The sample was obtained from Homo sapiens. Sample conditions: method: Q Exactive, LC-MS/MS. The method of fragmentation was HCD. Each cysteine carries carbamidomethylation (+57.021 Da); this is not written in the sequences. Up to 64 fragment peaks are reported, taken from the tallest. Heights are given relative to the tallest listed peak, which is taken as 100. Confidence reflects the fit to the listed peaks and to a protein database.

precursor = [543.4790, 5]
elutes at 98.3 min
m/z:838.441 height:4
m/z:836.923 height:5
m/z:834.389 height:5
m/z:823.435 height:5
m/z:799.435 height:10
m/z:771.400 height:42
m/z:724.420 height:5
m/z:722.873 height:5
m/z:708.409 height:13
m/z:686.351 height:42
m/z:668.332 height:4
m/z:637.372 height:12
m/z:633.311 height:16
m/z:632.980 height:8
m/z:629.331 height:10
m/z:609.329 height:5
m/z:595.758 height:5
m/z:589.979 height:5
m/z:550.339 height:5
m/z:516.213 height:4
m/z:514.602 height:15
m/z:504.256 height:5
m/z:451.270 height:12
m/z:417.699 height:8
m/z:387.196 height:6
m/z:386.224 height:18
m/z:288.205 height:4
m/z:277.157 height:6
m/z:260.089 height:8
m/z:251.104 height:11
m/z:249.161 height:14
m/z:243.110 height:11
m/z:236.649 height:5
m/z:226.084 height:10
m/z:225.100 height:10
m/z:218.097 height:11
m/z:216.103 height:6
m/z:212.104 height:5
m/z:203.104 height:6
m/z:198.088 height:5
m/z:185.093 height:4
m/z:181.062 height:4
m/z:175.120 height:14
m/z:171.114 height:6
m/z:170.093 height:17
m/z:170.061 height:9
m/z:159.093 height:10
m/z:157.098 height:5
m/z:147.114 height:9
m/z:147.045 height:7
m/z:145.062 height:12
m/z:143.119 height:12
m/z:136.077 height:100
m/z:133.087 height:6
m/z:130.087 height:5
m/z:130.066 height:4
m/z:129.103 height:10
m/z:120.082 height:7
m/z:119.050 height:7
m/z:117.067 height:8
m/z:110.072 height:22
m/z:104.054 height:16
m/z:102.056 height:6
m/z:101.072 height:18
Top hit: TERIEGIQNMPNVRDHDASVYLR (99%)
Chemical formula: C114H185N37O38S
Calculated monoisotopic mass: 2712.3402 Da
Precursor error: +6.8 ppm
Intensity explained: 59%
Cleavages seen: 13 of 22
From protein: Sarcosine dehydrogenase, mitochondrial (SARDH, Q9UL12)
Protein positions: 298-320
Protein's organism: Homo sapiens
Precursor neutral mass: 2712.359 Da
Fragment assignments:
101.072	imm. Q
102.056	imm. E
104.054	imm. M
110.072	imm. H
136.077	imm. Y
143.119	int GI-CO
171.114	int GI
175.120	y1
203.104	a2
212.104	int PN
243.110	int QN
249.161	int YL-CO
277.157	int YL
288.205	y2
451.270	y3
514.602	y13^3
550.339	y4
629.331	b5
637.372	y5
686.351	b6
708.409	y6
722.873	y12^2
771.400	y13^2
799.435	b7
823.435	y7
836.923	y14^2